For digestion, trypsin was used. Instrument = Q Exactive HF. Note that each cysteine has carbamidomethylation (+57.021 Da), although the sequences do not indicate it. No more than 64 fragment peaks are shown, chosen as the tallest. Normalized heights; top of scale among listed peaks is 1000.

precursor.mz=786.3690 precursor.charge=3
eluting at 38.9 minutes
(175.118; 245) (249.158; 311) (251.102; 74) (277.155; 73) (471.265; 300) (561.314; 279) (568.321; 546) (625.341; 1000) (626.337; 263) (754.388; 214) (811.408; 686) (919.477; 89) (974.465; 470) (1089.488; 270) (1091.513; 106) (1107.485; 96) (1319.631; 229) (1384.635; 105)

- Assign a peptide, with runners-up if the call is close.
  IYQRPFGGM[Oxidation]TTDYGEGPPAQR (very high)

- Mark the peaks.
  y1	175.118
a2	249.158
b2	277.155
y4	471.265
b4	561.314
y5	568.321
y6	625.341
y7	754.388
y8	811.408
b8	919.477
y9	974.465
y10	1089.488
b12-CH4SO	1319.631